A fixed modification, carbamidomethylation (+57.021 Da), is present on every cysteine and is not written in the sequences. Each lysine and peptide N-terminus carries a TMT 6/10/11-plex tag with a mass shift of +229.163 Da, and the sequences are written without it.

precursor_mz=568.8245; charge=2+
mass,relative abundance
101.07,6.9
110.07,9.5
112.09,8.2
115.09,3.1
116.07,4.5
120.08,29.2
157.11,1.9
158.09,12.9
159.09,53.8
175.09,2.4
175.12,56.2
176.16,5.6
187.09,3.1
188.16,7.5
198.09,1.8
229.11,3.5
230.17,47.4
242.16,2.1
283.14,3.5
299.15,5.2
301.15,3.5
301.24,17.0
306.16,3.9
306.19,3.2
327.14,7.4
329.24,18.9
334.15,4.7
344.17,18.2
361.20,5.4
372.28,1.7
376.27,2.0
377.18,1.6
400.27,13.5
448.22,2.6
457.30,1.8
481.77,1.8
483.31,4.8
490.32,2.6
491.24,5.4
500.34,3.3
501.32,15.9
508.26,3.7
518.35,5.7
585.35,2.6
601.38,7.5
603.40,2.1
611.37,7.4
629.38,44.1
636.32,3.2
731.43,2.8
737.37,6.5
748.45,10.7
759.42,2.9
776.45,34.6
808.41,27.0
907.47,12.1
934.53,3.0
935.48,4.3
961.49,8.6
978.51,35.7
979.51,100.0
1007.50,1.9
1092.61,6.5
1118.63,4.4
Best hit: VATQFWR - 99%
Modifications: only the fixed ones
Elemental formula: C51[13C]4H82N13[15N]O12
Theoretical neutral mass: 1135.6341 Da
Mass error: +0.3 ppm
Bonds covered: 6 of 6
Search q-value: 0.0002
Peak labels: immonium Q 101.07, immonium R-NH3 112.09, immonium F 120.08, y1-H2O+ 157.11, y1-NH3+ 158.09, immonium W 159.09, y1+ 175.12, intact tag 230.17, ATQ-H2O internal 283.14, ATQ internal 301.15, a1+ 301.24, FW-CO internal 306.16, b1+ 329.24, FW internal 334.15, y2-NH3+ 344.17, y2+ 361.20, a2+ 372.28, TQF internal 377.18, b2+ 400.27, ATQF internal 448.22, b3-H2O+ 483.31, y3-NH3+ 491.24, b3+ 501.32, y3+ 508.26, a4+ 601.38, b4-H2O+ 611.37, b4+ 629.38, y4+ 636.32, y5+ 737.37, a5+ 748.45, b5-NH3+ 759.42, b5+ 776.45, y6+ 808.41

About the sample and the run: Sample species: Nematostella vectensis. Sample conditions: material: decellularized mesoglea (extracellular matrix). The digest was prepared with trypsin. Run on Q Exactive.